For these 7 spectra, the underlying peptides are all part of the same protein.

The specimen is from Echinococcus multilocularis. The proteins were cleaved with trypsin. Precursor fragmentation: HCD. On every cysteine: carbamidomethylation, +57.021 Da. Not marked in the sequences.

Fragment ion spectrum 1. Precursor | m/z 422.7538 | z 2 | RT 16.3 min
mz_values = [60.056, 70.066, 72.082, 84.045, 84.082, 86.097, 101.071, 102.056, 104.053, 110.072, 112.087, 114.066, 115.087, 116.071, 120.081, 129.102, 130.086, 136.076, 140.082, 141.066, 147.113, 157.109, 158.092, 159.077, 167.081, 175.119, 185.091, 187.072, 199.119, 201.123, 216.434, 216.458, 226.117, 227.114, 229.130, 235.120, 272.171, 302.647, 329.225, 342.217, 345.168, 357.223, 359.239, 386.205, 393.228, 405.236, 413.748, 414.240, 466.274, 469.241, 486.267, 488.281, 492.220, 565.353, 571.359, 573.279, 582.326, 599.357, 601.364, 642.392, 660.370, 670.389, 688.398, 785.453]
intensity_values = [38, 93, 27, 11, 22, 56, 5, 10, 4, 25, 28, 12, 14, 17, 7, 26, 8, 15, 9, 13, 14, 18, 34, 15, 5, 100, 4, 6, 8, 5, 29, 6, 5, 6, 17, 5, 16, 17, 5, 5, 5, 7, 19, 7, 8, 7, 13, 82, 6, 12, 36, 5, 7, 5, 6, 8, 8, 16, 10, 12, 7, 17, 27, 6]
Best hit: RSLELAR
Confidence: confident, 99%
Fragment assignments:
- y1+, 175.119
- y3+, 359.239
- y4+, 488.281
- y5+, 601.364
- y6+, 688.398
- b3+, 357.223
- b4+, 486.267
- b5+, 599.357
- b6+, 670.389
- y1-H2O+, 157.109
- y1-NH3+, 158.092
- y2-NH3+, 229.130
- y3-NH3+, 342.217
- b2-NH3+, 227.114
- b4-NH3+, 469.241
- b4-NH3++, 235.120
- b5-NH3+, 582.326
- a3+, 329.225
- a5+, 571.359
- a6+, 642.392
- precursor-H2O++, 413.748
- precursor-NH3++, 414.240
- int SL, 201.123
- Imm-E-H2O, 84.045
- Imm-L/I, 86.097
- Imm-E, 102.056
- Imm-R-NH3, 112.087

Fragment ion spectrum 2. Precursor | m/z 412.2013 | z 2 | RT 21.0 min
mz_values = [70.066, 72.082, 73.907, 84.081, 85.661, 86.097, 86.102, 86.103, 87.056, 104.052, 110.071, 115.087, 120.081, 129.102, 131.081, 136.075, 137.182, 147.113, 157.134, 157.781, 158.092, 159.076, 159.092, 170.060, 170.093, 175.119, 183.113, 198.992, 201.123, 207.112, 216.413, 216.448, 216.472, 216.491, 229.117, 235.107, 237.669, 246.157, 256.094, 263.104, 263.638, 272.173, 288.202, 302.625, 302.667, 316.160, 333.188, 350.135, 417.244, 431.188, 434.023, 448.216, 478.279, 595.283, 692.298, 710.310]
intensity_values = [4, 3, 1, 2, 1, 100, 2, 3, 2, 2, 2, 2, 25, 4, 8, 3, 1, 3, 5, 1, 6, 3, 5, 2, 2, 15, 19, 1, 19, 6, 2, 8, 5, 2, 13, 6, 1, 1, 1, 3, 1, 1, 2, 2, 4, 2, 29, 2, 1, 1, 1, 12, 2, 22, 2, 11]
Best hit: LDFDSAR
Confidence: confident, 99%
Fragment assignments:
- y1+, 175.119
- y2+, 246.157
- y3+, 333.188
- y4+, 448.216
- y5+, 595.283
- y6+, 710.310
- b2+, 229.117
- y1-NH3+, 158.092
- y3-NH3+, 316.160
- y4-NH3+, 431.188
- y6-H2O+, 692.298
- a2+, 201.123
- int SA-CO, 131.081
- int SA, 159.076
- int DF-CO, 235.107
- int DF, 263.104
- int FDS, 350.135
- Imm-L/I, 86.097
- Imm-F, 120.081

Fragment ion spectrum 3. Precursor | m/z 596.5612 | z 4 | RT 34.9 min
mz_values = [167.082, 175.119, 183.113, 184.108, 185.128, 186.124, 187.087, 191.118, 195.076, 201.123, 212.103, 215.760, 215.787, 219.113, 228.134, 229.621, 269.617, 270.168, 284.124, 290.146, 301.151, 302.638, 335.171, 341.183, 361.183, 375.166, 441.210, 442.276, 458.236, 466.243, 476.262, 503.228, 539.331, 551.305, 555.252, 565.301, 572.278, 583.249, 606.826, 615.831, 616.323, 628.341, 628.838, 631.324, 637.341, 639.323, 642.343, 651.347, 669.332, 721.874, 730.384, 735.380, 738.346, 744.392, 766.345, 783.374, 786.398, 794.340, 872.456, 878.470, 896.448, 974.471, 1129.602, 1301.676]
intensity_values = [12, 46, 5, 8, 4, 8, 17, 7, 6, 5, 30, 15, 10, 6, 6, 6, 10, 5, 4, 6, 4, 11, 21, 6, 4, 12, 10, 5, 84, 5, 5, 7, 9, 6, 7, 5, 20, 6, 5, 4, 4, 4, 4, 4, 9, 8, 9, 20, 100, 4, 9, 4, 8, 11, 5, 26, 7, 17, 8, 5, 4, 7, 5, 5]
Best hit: KVCDKLQSGITAWLNPNPADR
Confidence: confident, 99%
Fragment assignments:
- y1+, 175.119
- y2+, 290.146
- y3+, 361.183
- y4+, 458.236
- y4++, 229.621
- y5+, 572.278
- y6+, 669.332
- y6++, 335.171
- y7+, 783.374
- b4+, 503.228
- b5+, 631.324
- b10+, 1129.602
- b10++, 565.301
- b11++, 615.831
- b12++, 651.347
- b13++, 744.392
- y4-NH3+, 441.210
- y5-NH3+, 555.252
- y7-NH3+, 766.345
- b11-H2O++, 606.826
- b12-H2O++, 642.343
- b13-H2O++, 735.380
- int NP-CO, 184.108
- int NP, 212.103
- int LN, 228.134
- int PAD, 284.124
Likely also present: FASTFYGPFR (2+, m/z 596.79): b2+ 219.113, y4+ 476.262, y5+ 639.323, y6+ 786.398, y8+ 974.471

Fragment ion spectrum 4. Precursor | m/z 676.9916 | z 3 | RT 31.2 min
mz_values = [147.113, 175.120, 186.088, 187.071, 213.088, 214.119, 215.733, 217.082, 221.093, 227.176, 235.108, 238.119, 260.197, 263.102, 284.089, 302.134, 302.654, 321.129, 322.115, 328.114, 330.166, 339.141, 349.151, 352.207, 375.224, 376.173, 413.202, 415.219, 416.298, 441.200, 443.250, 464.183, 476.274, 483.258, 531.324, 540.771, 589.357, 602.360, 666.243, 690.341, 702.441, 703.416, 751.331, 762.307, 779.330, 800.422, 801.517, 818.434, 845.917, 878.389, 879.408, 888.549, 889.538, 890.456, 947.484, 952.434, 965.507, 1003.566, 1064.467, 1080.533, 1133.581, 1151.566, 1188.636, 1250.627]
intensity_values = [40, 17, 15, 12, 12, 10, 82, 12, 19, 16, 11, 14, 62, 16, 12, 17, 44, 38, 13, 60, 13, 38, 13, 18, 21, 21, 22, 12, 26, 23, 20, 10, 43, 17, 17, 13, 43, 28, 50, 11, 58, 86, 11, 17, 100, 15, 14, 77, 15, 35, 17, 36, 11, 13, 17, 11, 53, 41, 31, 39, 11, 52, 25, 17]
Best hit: SNHPDDIVADFDTADRLK
Confidence: confident, 99%
Fragment assignments:
- y1+, 147.113
- y2+, 260.197
- y3+, 416.298
- y4+, 531.324
- y5+, 602.360
- y6+, 703.416
- y6++, 352.207
- y7+, 818.434
- y8+, 965.507
- y8++, 483.258
- y9+, 1080.533
- y9++, 540.771
- y10+, 1151.566
- y11+, 1250.627
- y15++, 845.917
- b3+, 339.141
- b6+, 666.243
- b7+, 779.330
- b8+, 878.389
- b10+, 1064.467
- y7-H2O+, 800.422
- y8-H2O+, 947.484
- b3-H2O+, 321.129
- b3-NH3+, 322.115
- b7-NH3+, 762.307
- a7+, 751.331
- int AD, 187.071
- int PD, 213.088
- int DT, 217.082
- int DF-CO, 235.108
- int DF, 263.102
- int PDD, 328.114
- int PDDI, 441.200

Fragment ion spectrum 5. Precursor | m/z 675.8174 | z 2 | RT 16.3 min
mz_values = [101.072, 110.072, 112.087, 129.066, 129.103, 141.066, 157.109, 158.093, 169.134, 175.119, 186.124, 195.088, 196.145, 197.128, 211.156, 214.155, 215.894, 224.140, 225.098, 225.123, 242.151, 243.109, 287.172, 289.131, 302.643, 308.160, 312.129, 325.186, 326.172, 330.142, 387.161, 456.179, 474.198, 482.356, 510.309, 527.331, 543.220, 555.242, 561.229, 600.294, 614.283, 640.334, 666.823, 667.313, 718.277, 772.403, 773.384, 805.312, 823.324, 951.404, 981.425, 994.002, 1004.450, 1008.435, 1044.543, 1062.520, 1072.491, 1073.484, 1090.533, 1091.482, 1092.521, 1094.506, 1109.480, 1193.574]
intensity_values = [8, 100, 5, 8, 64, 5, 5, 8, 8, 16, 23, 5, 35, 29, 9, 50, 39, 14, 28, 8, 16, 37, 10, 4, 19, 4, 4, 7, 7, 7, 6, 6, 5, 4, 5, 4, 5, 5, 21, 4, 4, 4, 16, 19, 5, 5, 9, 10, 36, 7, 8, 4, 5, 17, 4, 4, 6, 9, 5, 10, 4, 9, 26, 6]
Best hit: QLTGKFDSSGSHS
Confidence: confident, 99%
Fragment assignments:
- y2+, 243.109
- y3+, 330.142
- y4+, 387.161
- y5+, 474.198
- y6+, 561.229
- y8+, 823.324
- y9+, 951.404
- y10+, 1008.435
- y11+, 1109.480
- y11++, 555.242
- b2+, 242.151
- y2-H2O+, 225.098
- y3-H2O+, 312.129
- y5-H2O+, 456.179
- y6-H2O+, 543.220
- y8-H2O+, 805.312
- b2-H2O+, 224.140
- b2-NH3+, 225.123
- b3-H2O+, 325.186
- b3-NH3+, 326.172
- b5-H2O+, 510.309
- b7-H2O+, 772.403
- b7-NH3+, 773.384
- b10-NH3+, 1004.450
- b11-H2O+, 1090.533
- b11-NH3+, 1091.482
- b12-H2O++, 614.283
- a1+, 101.072
- a2+, 214.155
- precursor-H2O++, 666.823
- precursor-NH3++, 667.313
- int GK, 186.124
- int TGK, 287.172
- Imm-H, 110.072
Likely also present: RVISACQTQMR (2+, m/z 675.34): y1+ 175.119, b5+ 527.331, y8+ 981.425, y9+ 1094.506, y10+ 1193.574

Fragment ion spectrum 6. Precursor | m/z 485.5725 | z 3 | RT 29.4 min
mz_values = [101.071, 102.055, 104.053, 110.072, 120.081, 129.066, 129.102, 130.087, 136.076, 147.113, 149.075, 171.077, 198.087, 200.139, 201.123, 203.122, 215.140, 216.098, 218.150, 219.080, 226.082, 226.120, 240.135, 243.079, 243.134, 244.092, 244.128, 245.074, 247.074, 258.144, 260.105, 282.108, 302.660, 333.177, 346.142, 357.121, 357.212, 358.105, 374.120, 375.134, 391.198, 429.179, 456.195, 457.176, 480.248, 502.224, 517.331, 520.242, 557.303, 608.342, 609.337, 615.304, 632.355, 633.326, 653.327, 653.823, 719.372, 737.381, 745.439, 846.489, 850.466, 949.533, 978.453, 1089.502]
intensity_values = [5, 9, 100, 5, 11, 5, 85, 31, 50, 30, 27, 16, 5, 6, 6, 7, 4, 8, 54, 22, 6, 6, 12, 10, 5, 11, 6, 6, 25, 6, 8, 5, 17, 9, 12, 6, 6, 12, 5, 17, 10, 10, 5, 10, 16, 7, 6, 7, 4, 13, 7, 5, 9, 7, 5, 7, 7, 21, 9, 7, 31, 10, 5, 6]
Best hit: MQDMVLEKFDAK
Confidence: confident, 99%
Fragment assignments:
- y1+, 147.113
- y2+, 218.150
- y3+, 333.177
- y4+, 480.248
- y5+, 608.342
- y6+, 737.381
- y7+, 850.466
- y8+, 949.533
- b2+, 260.105
- b3+, 375.134
- y1-H2O+, 129.102
- y1-NH3+, 130.087
- y2-H2O+, 200.139
- y2-NH3+, 201.123
- y6-H2O+, 719.372
- y11-H2O++, 653.327
- y11-NH3++, 653.823
- b2-NH3+, 243.079
- b3-H2O+, 357.121
- b3-NH3+, 358.105
- int LE-CO, 215.140
- int QD-CO, 216.098
- int DM-CO, 219.080
- int EK-H2O, 240.135
- int LE, 243.134
- int QD, 244.092
- int DM, 247.074
- int EK, 258.144
- int DMV, 346.142
- int KFD, 391.198
- int EKFD, 520.242
- Imm-Q, 101.071
- Imm-E, 102.055
- Imm-M, 104.053
- Imm-F, 120.081

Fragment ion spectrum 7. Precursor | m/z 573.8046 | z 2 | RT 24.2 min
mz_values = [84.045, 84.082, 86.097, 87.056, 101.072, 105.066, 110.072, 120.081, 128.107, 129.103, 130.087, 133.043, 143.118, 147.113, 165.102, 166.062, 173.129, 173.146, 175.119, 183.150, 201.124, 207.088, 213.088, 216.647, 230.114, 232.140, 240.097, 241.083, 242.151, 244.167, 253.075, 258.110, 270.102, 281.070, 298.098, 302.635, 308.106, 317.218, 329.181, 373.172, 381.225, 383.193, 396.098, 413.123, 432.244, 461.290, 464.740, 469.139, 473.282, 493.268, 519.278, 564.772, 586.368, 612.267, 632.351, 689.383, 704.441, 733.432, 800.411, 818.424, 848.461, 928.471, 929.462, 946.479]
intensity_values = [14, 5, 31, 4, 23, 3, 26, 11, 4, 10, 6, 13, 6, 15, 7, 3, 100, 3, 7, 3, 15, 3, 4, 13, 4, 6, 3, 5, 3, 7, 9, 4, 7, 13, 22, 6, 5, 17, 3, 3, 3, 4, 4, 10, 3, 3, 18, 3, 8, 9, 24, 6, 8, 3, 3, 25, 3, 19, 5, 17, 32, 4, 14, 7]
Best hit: SIQEGLSDGLK
Confidence: confident, 99%
Fragment assignments:
- y1+, 147.113
- y3+, 317.218
- y4+, 432.244
- y5+, 519.278
- y7+, 689.383
- y8+, 818.424
- y9+, 946.479
- b2+, 201.124
- b3+, 329.181
- y1-H2O+, 129.103
- y1-NH3+, 130.087
- y8-H2O+, 800.411
- y9-H2O+, 928.471
- y9-NH3+, 929.462
- y9-H2O++, 464.740
- a2+, 173.129
- int QE-CO, 230.114
- int QE-H2O, 240.097
- int IQ, 242.151
- int QE, 258.110
- int GLSD, 373.172
- Imm-E-H2O, 84.045
- Imm-K-NH3, 84.082
- Imm-L/I, 86.097
- Imm-Q, 101.072

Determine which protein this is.
Endophilin B2 (EmuJ_000060900, A0A087VXH4).

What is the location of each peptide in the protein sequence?
SNHPDDIVADFDTADRLK (32-49), KVCDKLQSGITAWLNPNPADR (50-70), MQDMVLEKFDAK (71-82), RSLELAR (162-168), LDFDSAR (169-175), SIQEGLSDGLK (217-227), QLTGKFDSSGSHS (246-258).

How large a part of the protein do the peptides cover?
Covered residues: 89/258 (34%).